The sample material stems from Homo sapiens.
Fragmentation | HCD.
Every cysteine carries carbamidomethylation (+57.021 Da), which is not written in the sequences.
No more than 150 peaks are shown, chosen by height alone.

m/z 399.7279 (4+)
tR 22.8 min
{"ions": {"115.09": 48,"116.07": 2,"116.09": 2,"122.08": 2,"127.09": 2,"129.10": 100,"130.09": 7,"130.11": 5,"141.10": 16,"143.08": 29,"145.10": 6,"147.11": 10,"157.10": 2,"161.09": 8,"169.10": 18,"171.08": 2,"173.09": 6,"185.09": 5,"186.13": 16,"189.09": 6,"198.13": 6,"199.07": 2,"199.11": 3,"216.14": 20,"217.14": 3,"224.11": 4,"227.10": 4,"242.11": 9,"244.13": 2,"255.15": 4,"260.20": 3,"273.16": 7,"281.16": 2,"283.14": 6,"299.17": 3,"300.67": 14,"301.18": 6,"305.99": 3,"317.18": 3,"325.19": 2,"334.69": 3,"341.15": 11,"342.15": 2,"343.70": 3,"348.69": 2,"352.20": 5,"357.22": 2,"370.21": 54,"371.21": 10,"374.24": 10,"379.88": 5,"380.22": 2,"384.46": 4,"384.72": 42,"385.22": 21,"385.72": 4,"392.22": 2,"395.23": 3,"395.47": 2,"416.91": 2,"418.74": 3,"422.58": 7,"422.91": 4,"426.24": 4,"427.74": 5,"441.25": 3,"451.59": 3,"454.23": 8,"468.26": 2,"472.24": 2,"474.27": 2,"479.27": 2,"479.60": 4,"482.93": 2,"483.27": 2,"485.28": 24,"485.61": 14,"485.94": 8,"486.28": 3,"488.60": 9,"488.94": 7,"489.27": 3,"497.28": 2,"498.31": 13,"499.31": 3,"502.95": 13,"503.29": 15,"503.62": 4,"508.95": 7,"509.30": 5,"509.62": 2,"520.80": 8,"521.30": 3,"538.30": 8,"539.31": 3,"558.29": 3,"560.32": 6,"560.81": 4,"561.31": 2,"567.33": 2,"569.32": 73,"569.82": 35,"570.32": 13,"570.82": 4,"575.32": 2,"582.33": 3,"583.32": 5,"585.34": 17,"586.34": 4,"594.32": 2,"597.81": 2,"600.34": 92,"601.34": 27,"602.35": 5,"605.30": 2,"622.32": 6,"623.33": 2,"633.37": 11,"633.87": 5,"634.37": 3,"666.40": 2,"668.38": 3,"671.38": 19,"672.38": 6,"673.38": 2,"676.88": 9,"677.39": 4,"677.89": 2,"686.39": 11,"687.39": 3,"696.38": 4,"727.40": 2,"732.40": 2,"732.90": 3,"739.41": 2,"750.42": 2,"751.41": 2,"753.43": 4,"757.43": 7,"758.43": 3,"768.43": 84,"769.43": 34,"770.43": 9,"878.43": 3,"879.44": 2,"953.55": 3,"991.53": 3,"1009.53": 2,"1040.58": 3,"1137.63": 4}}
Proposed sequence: AATSKPSGKPAPENLK
Conf.: almost certain
Theoretical neutral mass: 1594.8679 Da; Explained intensity: 83%; Cleavages seen: 14 of 15; Protein match: Protein phosphatase Slingshot homolog 1 (SSH1, Q8WYL5); Location: 1026-1041; Taxon: Homo sapiens; Neutral mass: 1594.882 Da
Peaks accounted for: 129.10 = y1-18 | 600.34 = y5 | 768.43 = y7 | 569.32 = y11^2 | 370.21 = internal KPSG | 115.09 = a2 | 384.72 = y7^2 | 569.82 = y11^2 13C | 769.43 = y7 13C | 143.08 = b2 | 601.34 = y5 13C | 485.28 = y14^3 | 385.22 = y7^2 13C | 216.14 = a3 | 671.38 = y6 | 169.10 = internal PA | 141.10 = internal PA-28 | 186.13 = internal GK | 503.29 = y4 | 300.67 = y5^2 | 485.61 = y14^3 13C | 570.32 = y11^2 13C2 | 341.15 = internal PEN | 633.37 = y12^2 | 371.21 = internal KPSG 13C | 374.24 = y3 | 147.11 = y1 | 676.88 = y13^2 | 242.11 = internal PSG | 770.43 = y7 13C2 | 485.94 = y14^3 13C2 | 161.09 = internal TS-28 | 538.30 = b6-18 | 454.23 = internal PENL | 520.80 = y10^2 | 273.16 = internal SGK | 508.95 = y15^3 | 422.58 = y12^3 | 130.09 = y1-17 | 145.10 = internal AT-28 | 622.32 = internal PAPENL | 301.18 = y5^2 13C | 189.09 = internal TS | 672.38 = y6 13C | 173.09 = internal AT | 560.32 = y11-18^2 | 130.11 = y1-18 13C | 633.87 = y12^2 13C | 602.35 = y5 13C2 | 379.88 = y11^3 | 583.32 = y5-17 | 185.09 = internal PS | 255.15 = internal SGK-18 | 677.39 = y13^2 13C | 1137.63 = y11 | 227.10 = internal PE | 570.82 = y11^2 13C3 | 560.81 = y11-17^2 | 224.11 = internal PSG-18 | 422.91 = y12^3 13C | 385.72 = y7^2 13C2 | 582.33 = y5-18 | 539.31 = b6-18 13C | 668.38 = y13-17^2 | 521.30 = y10^2 13C | 299.17 = internal TSK-18 | 953.55 = y9 | 1040.58 = y10 | 260.20 = y2 | 199.11 = internal PE-28 | 395.23 = precursor-18^4 | 317.18 = internal TSK | 451.59 = y13^3 | 441.25 = b5-18 | 217.14 = a3 13C | 750.42 = y7-18 | 116.09 = a2 13C | 157.10 = internal PS-28 | 395.47 = precursor-17^4 | 380.22 = y11^3 13C | 623.33 = internal PAPENL 13C | 357.22 = y3-17 | 561.31 = y11-17^2 13C | 673.38 = y6 13C2 | 342.15 = internal PEN 13C | 727.40 = y14^2 | 244.13 = b3 | 171.08 = internal TS-18